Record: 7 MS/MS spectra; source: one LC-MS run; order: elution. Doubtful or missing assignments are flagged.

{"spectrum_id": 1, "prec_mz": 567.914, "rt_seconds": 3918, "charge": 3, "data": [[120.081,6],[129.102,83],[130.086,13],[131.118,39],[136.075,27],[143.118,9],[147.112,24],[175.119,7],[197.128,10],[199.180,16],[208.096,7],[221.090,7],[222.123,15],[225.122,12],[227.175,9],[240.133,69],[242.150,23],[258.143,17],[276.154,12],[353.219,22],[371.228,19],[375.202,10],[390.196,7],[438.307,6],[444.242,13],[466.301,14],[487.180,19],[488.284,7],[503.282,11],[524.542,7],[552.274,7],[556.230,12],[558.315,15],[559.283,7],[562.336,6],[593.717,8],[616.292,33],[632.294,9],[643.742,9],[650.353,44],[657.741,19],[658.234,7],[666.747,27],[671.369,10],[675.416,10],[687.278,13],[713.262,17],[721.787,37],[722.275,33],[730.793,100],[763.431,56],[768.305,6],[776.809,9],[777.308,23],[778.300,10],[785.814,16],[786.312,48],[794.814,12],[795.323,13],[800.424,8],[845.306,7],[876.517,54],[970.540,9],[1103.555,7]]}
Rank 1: no reliable match
Seems to contain ions of: EKIIFNLEK/2 at m/z 567.33, with 147.112 [y1], 258.143 [b2], 276.154 [y2], 371.228 [b3], 503.282 [y4], 650.353 [y5], 763.431 [y6], 876.517 [y7]

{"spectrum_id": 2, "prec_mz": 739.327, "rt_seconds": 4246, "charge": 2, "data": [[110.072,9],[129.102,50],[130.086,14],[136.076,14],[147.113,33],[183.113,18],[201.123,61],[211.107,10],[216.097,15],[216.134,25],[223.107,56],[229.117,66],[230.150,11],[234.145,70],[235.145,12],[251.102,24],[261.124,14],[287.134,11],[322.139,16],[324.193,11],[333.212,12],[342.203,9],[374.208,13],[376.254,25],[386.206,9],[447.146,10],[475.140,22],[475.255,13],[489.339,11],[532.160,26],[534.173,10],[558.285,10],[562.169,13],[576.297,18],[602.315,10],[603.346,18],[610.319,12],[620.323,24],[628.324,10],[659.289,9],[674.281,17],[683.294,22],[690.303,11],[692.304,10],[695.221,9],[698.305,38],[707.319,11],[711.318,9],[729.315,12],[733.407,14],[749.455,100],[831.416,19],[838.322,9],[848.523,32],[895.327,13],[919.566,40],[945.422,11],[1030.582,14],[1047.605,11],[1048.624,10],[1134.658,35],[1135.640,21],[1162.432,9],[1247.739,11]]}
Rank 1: no confident match

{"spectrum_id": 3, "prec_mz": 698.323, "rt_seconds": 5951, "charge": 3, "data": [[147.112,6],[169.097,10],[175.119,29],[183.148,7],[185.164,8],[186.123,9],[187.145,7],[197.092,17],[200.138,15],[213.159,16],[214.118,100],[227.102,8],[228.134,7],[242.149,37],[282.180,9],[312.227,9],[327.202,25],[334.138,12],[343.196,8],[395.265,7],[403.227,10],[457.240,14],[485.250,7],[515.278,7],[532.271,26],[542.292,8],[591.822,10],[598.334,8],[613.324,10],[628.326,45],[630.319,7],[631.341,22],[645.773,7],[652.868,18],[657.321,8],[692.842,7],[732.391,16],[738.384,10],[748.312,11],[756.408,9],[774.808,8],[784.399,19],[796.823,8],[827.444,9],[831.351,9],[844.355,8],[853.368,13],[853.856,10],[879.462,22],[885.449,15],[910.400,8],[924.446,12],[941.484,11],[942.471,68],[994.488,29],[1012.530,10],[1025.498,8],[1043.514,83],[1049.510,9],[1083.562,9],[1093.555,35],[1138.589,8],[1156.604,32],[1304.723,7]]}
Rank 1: none found

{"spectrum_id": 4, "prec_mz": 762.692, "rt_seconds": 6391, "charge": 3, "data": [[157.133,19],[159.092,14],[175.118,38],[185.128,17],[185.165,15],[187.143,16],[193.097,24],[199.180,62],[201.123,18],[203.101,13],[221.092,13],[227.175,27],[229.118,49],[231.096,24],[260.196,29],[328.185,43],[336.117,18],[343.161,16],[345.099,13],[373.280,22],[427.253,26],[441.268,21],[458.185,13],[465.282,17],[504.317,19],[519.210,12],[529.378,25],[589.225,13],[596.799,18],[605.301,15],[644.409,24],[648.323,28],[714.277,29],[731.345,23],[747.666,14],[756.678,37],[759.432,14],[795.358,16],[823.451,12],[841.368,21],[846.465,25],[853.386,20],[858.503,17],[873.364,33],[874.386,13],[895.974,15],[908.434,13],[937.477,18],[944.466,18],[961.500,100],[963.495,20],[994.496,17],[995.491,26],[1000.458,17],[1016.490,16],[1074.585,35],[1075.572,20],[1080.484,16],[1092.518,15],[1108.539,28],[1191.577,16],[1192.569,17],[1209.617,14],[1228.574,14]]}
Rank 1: no reliable match
Seems to contain ions of: IITHPNFNGNTLDNDIMLIK/3 at m/z 761.73, with 227.175 [b2], 260.196 [y2], 373.280 [y3], 465.282 [b4], 823.451 [b7], 961.500 [y8], 1074.585 [y9]

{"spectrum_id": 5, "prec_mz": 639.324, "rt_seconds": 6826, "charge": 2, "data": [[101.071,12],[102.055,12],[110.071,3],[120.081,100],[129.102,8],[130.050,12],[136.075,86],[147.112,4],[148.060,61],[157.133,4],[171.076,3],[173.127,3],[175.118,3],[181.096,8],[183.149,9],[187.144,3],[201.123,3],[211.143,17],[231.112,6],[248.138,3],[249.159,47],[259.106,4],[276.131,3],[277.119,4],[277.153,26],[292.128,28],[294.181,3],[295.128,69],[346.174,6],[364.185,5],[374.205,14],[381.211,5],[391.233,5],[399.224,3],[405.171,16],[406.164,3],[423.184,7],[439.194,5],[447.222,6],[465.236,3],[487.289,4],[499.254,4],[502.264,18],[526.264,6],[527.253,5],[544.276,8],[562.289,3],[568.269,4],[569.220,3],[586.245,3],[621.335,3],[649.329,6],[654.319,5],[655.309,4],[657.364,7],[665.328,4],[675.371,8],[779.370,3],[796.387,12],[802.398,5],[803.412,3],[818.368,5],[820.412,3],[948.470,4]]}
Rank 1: no peptide assigned

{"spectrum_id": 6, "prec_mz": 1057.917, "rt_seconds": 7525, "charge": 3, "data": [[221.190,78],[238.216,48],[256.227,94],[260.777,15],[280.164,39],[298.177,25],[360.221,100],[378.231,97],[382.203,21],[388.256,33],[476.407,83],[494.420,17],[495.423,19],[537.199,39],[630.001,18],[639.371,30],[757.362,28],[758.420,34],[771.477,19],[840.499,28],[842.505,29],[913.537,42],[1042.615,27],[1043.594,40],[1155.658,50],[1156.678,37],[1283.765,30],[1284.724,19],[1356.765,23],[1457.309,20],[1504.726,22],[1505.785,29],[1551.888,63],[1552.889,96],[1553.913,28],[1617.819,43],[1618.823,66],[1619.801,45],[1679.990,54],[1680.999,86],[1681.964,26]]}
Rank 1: not identified

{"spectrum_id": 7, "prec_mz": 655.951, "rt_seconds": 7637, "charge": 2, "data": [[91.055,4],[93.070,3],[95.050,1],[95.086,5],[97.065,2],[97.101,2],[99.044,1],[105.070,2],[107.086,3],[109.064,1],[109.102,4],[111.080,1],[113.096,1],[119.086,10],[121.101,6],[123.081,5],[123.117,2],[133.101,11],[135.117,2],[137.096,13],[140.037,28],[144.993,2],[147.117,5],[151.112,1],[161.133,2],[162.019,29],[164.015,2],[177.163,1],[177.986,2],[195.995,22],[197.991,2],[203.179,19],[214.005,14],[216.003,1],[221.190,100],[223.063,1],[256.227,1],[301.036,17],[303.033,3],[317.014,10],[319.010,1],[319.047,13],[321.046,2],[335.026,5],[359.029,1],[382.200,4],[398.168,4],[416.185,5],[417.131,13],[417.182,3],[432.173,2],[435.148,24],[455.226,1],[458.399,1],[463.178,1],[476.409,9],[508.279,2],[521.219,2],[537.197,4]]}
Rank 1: unidentified

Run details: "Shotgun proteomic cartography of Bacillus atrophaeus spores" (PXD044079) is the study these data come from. Origin (species): Bacillus atrophaeus ATCC 9372. The sample: strain: ATCC 9372; material: spores; extract: SDS-PAGE single band, trypsin digest. Proteins were subjected to digestion with trypsin. Mass spectrometer: Q Exactive HF.